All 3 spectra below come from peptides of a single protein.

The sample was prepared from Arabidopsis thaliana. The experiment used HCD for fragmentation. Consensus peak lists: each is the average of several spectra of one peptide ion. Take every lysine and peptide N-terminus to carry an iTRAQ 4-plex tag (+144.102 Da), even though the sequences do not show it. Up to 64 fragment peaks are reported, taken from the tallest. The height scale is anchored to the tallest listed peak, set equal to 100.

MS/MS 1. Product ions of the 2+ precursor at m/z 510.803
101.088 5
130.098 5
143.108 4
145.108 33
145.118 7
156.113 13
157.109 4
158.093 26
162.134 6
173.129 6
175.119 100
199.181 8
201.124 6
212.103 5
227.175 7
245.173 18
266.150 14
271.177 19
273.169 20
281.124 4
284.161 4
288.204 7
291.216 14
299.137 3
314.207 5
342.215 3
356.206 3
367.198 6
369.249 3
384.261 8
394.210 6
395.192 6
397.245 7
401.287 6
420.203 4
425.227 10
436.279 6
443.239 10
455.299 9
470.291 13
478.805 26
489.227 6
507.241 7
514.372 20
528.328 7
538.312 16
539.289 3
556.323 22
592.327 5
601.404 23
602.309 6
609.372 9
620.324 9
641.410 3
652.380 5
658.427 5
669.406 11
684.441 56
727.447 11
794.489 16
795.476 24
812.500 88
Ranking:
  QM(ox)SLLLR [near certain, 99%]
Annotation:
101.088 5 ?
130.098 5 ?
143.108 4 ?
145.108 33 cleaved tag
145.118 7 ?
156.113 13 ?
157.109 4 y1-H2O
158.093 26 y1-NH3
162.134 6 ?
173.129 6 ?
175.119 100 y1
199.181 8 ?
201.124 6 ?
212.103 5 ?
227.175 7 ?
245.173 18 a1
266.150 14 ?
271.177 19 y2-NH3
273.169 20 b1
281.124 4 ?
284.161 4 ?
288.204 7 y2
291.216 14 ?
299.137 3 ?
314.207 5 int SLL
342.215 3 ?
356.206 3 b2-CH4SO
367.198 6 ?
369.249 3 ?
384.261 8 y3-NH3
394.210 6 ?
395.192 6 ?
397.245 7 ?
401.287 6 y3
420.203 4 b2
425.227 10 ?
436.279 6 ?
443.239 10 b3-CH4SO
455.299 9 ?
470.291 13 ?
478.805 26 precursor-CH4SO++
489.227 6 b3-H2O
507.241 7 b3
514.372 20 y4
528.328 7 ?
538.312 16 ?
539.289 3 ?
556.323 22 b4-CH4SO
592.327 5 a4
601.404 23 y5
602.309 6 b4-H2O
609.372 9 ?
620.324 9 b4
641.410 3 ?
652.380 5 ?
658.427 5 ?
669.406 11 b5-CH4SO
684.441 56 y6-CH4SO
727.447 11 ?
794.489 16 ?
795.476 24 ?
812.500 88 ?

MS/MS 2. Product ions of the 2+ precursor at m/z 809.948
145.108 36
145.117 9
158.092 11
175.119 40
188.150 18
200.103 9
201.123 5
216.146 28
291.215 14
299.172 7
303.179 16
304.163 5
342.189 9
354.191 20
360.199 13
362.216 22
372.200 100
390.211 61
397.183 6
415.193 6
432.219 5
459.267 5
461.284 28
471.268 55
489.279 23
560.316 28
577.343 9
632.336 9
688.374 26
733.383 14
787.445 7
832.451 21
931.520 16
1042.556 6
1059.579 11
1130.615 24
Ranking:
  ASSVAQVVTSLQER [near certain, 99%]
Annotation:
145.108 36 cleaved tag
145.117 9 ?
158.092 11 y1-NH3
175.119 40 y1
188.150 18 a1
200.103 9 int AQ
201.123 5 int VT
216.146 28 b1
291.215 14 ?
299.172 7 int VAQ
303.179 16 b2
304.163 5 y2
342.189 9 ?
354.191 20 ?
360.199 13 ?
362.216 22 a3
372.200 100 b3-H2O
390.211 61 b3
397.183 6 ?
415.193 6 y3-NH3
432.219 5 y3
459.267 5 ?
461.284 28 a4
471.268 55 b4-H2O
489.279 23 b4
560.316 28 b5
577.343 9 ?
632.336 9 y5
688.374 26 b6
733.383 14 y6
787.445 7 b7
832.451 21 y7
931.520 16 y8
1042.556 6 y9-NH3
1059.579 11 y9
1130.615 24 y10

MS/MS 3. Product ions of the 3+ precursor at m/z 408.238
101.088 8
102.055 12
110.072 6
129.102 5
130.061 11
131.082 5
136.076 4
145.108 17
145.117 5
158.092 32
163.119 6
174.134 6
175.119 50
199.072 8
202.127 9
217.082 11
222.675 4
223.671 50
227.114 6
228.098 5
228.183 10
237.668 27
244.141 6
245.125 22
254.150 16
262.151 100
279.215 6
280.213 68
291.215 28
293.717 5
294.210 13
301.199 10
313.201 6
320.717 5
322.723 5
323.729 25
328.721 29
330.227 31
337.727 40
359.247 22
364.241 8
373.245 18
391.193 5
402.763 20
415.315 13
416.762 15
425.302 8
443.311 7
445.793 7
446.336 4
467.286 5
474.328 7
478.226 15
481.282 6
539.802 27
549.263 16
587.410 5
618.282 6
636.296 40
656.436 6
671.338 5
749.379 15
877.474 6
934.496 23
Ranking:
  GKISASESR [near certain, 99%]
Annotation:
101.088 8 ?
102.055 12 immonium E
110.072 6 ?
129.102 5 ?
130.061 11 ?
131.082 5 ?
136.076 4 ?
145.108 17 cleaved tag
145.117 5 ?
158.092 32 y1-NH3
163.119 6 ?
174.134 6 a1
175.119 50 y1
199.072 8 int SE-H2O
202.127 9 ?
217.082 11 int SE
222.675 4 ?
223.671 50 ?
227.114 6 ?
228.098 5 ?
228.183 10 ?
237.668 27 b2++
244.141 6 y2-H2O
245.125 22 y2-NH3
254.150 16 ?
262.151 100 y2
279.215 6 ?
280.213 68 ?
291.215 28 ?
293.717 5 ?
294.210 13 b3++
301.199 10 ?
313.201 6 ?
320.717 5 ?
322.723 5 ?
323.729 25 ?
328.721 29 b4-H2O++
330.227 31 ?
337.727 40 b4++
359.247 22 ?
364.241 8 b5-H2O++
373.245 18 b5++
391.193 5 y3
402.763 20 ?
415.315 13 ?
416.762 15 b6++
425.302 8 ?
443.311 7 ?
445.793 7 ?
446.336 4 a2
467.286 5 ?
474.328 7 b2
478.226 15 y4
481.282 6 b7++
539.802 27 ?
549.263 16 y5
587.410 5 b3
618.282 6 y6-H2O
636.296 40 y6
656.436 6 b4-H2O
671.338 5 ?
749.379 15 y7
877.474 6 ?
934.496 23 ?

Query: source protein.
ATP synthase subunit alpha, chloroplastic (atpA, P56757).

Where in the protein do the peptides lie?
GKISASESR (120-128), ASSVAQVVTSLQER (203-216), QMSLLLR (273-279).

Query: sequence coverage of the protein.
The peptides cover 30 of the 507 residues, i.e. 6%.